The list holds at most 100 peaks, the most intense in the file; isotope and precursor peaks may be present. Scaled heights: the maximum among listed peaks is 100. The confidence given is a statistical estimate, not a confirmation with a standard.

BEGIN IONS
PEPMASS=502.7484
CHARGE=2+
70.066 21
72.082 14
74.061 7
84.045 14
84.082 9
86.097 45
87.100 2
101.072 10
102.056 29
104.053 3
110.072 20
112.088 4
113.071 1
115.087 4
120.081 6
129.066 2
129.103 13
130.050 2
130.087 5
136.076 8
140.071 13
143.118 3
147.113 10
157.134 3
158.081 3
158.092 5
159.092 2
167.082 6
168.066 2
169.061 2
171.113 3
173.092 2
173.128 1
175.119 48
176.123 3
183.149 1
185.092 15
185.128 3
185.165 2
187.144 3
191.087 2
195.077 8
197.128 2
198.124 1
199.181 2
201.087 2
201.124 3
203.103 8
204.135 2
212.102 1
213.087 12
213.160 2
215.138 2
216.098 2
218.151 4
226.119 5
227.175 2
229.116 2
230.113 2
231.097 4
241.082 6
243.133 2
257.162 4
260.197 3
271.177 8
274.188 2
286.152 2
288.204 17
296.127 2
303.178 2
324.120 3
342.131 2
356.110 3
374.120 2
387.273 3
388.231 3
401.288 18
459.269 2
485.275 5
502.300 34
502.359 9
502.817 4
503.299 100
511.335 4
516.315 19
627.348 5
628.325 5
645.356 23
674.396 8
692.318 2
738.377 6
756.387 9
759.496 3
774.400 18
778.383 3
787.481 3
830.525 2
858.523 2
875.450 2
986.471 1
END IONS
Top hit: ETEEDLLR [0.99]
Theoretical neutral mass: 1003.4822 Da | Share of listed intensity explained: 41% | Backbone bonds with an ion: 7 of 7 | Protein: Diaminopimelate decarboxylase (lysA1, A0ABY3Z065) | Measured neutral mass: 1003.482 Da
What each peak is: 74.061 = T immonium | 84.045 = E-H2O immonium | 86.097 = L/I immonium | 87.100 = L/I immonium+i | 102.056 = a1 | 112.088 = R-NH3 immonium | 158.092 = y1-NH3 | 175.119 = y1 | 176.123 = y1+i | 199.181 = internal LL-CO | 203.103 = a2 | 213.087 = b2-H2O | 227.175 = internal LL | 231.097 = b2 | 271.177 = y2-NH3 | 288.204 = y2 | 342.131 = b3-H2O | 356.110 = internal EED-H2O | 374.120 = internal EED | 401.288 = y3 | 516.315 = y4 | 627.348 = y5-H2O | 628.325 = y5-NH3 | 645.356 = y5 | 756.387 = y6-H2O | 774.400 = y6 | 875.450 = y7

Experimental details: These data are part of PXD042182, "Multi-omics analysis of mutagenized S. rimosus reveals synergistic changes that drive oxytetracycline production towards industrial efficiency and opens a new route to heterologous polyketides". The biological source of the sample is Streptomyces rimosus subsp. rimosus. Sample conditions: material: cells. Proteins were proteolysed with trypsin. Instrument: Q Exactive HF. Fragments with a clear isotope pattern were recalculated as singly charged ions.